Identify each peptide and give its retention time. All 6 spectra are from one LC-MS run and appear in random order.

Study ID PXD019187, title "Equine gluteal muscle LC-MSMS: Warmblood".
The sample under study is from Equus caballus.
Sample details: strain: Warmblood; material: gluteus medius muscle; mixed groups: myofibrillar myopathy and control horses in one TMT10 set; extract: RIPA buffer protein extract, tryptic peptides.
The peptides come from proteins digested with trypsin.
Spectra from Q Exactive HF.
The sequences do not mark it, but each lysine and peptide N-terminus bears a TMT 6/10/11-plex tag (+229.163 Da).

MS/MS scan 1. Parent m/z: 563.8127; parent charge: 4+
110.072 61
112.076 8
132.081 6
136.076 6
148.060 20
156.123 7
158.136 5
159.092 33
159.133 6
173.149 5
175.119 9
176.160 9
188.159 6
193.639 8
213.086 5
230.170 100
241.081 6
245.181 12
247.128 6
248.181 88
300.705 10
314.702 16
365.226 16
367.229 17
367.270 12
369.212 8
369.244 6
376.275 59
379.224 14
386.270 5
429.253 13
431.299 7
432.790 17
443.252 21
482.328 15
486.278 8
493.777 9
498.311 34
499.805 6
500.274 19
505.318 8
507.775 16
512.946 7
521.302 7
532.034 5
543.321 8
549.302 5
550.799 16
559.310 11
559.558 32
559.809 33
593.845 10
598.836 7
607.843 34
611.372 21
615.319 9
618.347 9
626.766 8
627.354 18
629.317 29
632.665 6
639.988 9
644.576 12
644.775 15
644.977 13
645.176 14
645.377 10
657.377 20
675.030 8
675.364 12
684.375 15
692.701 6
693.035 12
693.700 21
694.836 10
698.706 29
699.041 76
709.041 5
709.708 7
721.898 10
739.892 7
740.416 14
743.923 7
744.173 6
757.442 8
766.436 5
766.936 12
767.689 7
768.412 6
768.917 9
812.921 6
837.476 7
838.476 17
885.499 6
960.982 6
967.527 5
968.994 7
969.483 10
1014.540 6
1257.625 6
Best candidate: RLEEQNEEMMKK, firm
Assignments: 193.639 -> b1^2; 230.170 -> cleaved tag; 245.181 -> y2^3; 314.702 -> b3^2; 367.270 -> y2^2; 376.275 -> y1; 379.224 -> b4^2; 386.270 -> b1; 432.790 -> y3^2; 443.252 -> b5^2; 482.328 -> b2-17; 498.311 -> y4^2; 500.274 -> b6^2; 559.310 -> precursor-18^4; 559.558 -> precursor-17^4; 559.809 -> precursor-17^4 iso1; 611.372 -> b3-17; 618.347 -> y6-18^2; 627.354 -> y6^2; 629.317 -> b8^2; 675.364 -> y7-18^2; 684.375 -> y7^2; 694.836 -> b9^2; 739.892 -> y8-17^2; 740.416 -> b4-17; 757.442 -> b4; 812.921 -> y9^2; 885.499 -> b5; 1257.625 -> b8
Elution time: 44.1 minutes

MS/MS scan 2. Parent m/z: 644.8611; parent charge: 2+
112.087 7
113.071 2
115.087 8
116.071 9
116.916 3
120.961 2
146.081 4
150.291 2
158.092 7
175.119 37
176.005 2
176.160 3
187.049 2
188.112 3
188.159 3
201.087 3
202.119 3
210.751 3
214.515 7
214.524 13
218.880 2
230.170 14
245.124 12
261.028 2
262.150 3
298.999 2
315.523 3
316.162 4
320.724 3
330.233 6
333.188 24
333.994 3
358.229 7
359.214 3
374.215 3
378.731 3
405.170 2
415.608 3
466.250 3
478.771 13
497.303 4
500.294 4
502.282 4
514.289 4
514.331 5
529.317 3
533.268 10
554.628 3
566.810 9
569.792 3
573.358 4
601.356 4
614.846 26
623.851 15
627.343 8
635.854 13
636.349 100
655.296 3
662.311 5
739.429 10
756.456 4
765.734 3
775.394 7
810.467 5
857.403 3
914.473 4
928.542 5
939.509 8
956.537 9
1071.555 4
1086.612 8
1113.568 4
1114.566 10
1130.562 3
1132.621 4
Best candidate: QRLEAEASR, firm
Assignments: 112.087 -> immonium R-17; 158.092 -> y1-17; 175.119 -> y1; 201.087 -> internal EA; 230.170 -> cleaved tag; 245.124 -> y2-17; 262.150 -> y2; 316.162 -> y3-17; 330.233 -> a1; 333.188 -> y3; 358.229 -> b1; 378.731 -> b4^2; 466.250 -> y8^2; 478.771 -> b6^2; 497.303 -> b2-17; 514.289 -> b7^2; 514.331 -> b2; 533.268 -> y5; 635.854 -> precursor-18^2; 636.349 -> precursor-17^2; 662.311 -> y6; 739.429 -> b4-17; 756.456 -> b4; 775.394 -> y7; 810.467 -> b5-17; 914.473 -> y8-17; 928.542 -> a6; 939.509 -> b6-17; 956.537 -> b6
Elution time: 24.9 minutes

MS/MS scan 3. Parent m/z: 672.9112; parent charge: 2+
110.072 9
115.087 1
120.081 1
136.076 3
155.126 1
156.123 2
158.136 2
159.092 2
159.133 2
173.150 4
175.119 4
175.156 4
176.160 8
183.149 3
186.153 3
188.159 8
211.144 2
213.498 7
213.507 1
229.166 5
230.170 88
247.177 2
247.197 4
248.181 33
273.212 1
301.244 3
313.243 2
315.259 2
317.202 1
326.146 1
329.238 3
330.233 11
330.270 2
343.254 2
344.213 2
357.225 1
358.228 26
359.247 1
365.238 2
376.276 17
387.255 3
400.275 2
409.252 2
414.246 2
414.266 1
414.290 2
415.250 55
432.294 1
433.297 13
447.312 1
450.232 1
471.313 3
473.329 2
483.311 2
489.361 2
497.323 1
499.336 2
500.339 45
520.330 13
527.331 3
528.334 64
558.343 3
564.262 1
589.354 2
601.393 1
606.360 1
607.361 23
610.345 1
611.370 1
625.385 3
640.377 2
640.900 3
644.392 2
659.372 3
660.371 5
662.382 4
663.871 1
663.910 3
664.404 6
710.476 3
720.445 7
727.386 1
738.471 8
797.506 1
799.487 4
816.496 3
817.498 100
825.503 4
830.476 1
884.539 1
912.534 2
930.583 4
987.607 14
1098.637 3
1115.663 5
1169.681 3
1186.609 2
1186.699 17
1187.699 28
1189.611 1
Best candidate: QGLPLSSGK, firm
Assignments: 183.149 -> internal LP-28; 211.144 -> internal LP; 230.170 -> cleaved tag; 330.233 -> a1; 358.228 -> b1; 359.247 -> y1-17; 376.276 -> y1; 387.255 -> a2; 409.252 -> y6^2; 415.250 -> b2; 433.297 -> y2; 500.339 -> a3; 520.330 -> y3; 528.334 -> b3; 589.354 -> y4-18; 607.361 -> y4; 625.385 -> b4; 663.910 -> precursor-18^2; 664.404 -> precursor-17^2; 710.476 -> a5; 720.445 -> y5; 738.471 -> b5; 797.506 -> a6; 799.487 -> y6-18; 817.498 -> y6; 825.503 -> b6; 884.539 -> a7; 912.534 -> b7; 930.583 -> y7; 987.607 -> y8
Elution time: 49.9 minutes

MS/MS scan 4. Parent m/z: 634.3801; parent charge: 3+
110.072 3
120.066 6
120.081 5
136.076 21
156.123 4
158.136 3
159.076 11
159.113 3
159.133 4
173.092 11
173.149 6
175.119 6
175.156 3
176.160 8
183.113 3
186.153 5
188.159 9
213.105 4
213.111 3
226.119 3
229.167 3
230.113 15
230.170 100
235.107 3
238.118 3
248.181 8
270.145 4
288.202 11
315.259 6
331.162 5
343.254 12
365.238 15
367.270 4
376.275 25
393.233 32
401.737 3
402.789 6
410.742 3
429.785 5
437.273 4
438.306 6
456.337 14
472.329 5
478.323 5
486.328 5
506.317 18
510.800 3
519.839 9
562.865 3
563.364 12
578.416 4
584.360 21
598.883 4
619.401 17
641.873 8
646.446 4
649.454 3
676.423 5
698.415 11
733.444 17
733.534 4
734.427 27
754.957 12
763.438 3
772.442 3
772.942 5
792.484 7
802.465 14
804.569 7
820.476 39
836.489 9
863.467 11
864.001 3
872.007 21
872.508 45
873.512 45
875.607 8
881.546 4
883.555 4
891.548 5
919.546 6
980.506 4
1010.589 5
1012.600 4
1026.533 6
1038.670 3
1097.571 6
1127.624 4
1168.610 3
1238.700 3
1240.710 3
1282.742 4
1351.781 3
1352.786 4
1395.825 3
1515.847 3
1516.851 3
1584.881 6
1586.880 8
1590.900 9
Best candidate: YLLDEYAAKK, firm
Assignments: 136.076 -> immonium Y; 230.170 -> cleaved tag; 365.238 -> a1; 367.270 -> y2^2; 376.275 -> y1; 393.233 -> b1; 402.789 -> y3^2; 438.306 -> y4^2; 478.323 -> a2; 506.317 -> b2; 519.839 -> y5^2; 584.360 -> y6^2; 619.401 -> b3; 641.873 -> y7^2; 698.415 -> y8^2; 733.534 -> y2; 734.427 -> b4; 754.957 -> y9^2; 763.438 -> b9^2; 804.569 -> y3; 863.467 -> b5; 875.607 -> y4; 1026.533 -> b6; 1038.670 -> y5; 1097.571 -> b7; 1168.610 -> b8; 1282.742 -> y7; 1395.825 -> y8
Elution time: 66.8 minutes

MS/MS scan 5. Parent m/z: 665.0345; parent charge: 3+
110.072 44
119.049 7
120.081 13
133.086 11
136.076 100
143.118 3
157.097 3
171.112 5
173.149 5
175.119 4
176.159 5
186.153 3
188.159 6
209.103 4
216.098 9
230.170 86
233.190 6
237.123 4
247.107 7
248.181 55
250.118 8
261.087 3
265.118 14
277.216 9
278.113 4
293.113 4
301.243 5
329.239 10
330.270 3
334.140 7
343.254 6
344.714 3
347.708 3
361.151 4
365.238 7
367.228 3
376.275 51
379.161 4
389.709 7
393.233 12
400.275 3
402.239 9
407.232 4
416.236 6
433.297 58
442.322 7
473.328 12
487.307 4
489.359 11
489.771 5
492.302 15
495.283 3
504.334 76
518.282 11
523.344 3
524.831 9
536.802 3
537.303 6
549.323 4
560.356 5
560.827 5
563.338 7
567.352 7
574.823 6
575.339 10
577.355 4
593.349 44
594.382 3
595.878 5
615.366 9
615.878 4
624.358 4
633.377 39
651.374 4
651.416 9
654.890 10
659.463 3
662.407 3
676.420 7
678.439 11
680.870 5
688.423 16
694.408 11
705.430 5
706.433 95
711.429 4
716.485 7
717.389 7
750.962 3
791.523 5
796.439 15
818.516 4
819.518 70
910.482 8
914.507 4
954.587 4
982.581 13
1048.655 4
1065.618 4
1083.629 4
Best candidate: YVTLIYTNYEAGK, firm
Assignments: 136.076 -> immonium Y; 216.098 -> internal TN; 230.170 -> cleaved tag; 237.123 -> internal YT-28; 247.107 -> internal YT-18; 250.118 -> internal NY-28; 265.118 -> internal YT; 278.113 -> internal NY; 293.113 -> internal YE; 361.151 -> internal YTN-18; 365.238 -> a1; 376.275 -> y1; 379.161 -> internal YTN; 393.233 -> b1; 433.297 -> y2; 487.307 -> y3-17; 492.302 -> b2; 504.334 -> y3; 575.339 -> b3-18; 593.349 -> b3; 615.366 -> y4-18; 633.377 -> y4; 678.439 -> a4; 688.423 -> b4-18; 706.433 -> b4; 791.523 -> a5; 796.439 -> y5; 819.518 -> b5; 910.482 -> y6; 954.587 -> a6; 982.581 -> b6; 1065.618 -> b7-18; 1083.629 -> b7
Elution time: 78.0 minutes

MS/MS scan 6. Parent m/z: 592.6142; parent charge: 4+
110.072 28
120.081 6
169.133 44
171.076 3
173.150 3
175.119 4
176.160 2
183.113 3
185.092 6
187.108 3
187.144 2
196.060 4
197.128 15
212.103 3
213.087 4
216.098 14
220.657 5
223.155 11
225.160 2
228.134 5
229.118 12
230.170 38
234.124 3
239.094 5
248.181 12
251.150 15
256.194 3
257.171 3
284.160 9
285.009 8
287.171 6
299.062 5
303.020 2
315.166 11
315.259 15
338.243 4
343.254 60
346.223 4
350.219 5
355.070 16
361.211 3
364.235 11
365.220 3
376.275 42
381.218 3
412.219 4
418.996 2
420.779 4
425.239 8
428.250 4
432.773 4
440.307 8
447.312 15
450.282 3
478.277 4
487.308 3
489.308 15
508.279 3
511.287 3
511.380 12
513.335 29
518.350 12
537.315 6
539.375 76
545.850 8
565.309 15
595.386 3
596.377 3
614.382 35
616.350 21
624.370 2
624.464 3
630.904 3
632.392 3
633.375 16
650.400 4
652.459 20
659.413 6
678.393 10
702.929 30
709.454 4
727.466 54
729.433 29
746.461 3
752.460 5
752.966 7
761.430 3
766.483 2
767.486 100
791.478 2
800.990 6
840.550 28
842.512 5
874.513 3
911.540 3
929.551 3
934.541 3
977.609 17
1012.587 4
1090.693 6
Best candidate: LPVLDPVSGAVLHILTHK, firm
Assignments: 110.072 -> immonium H; 169.133 -> internal PV-28; 185.092 -> internal DP-28; 187.108 -> internal VS; 197.128 -> internal PV; 213.087 -> internal DP; 216.098 -> internal SGA; 223.155 -> internal LH-28; 228.134 -> internal GAV; 229.118 -> internal LD; 230.170 -> cleaved tag; 251.150 -> internal LH; 257.171 -> y2^2; 284.160 -> internal PVS; 315.166 -> internal VSGA; 315.259 -> a1; 343.254 -> b1; 350.219 -> internal VLH; 364.235 -> y4^2; 376.275 -> y1; 412.219 -> internal PVSGA; 420.779 -> y5^2; 425.239 -> internal PVLD; 440.307 -> b2; 489.308 -> y6^2; 511.287 -> internal PVSGAV; 511.380 -> a3; 513.335 -> y2; 539.375 -> b3; 545.850 -> y7^2; 595.386 -> y8^2; 596.377 -> y3-18; 614.382 -> y3; 624.464 -> a4; 630.904 -> y9^2; 652.459 -> b4; 659.413 -> y10^2; 702.929 -> y11^2; 709.454 -> y4-18; 727.466 -> y4; 752.460 -> y12^2; 752.966 -> y12^2 iso1; 767.486 -> b5; 800.990 -> y13^2; 840.550 -> y5; 977.609 -> y6; 1090.693 -> y7
Elution time: 93.5 minutes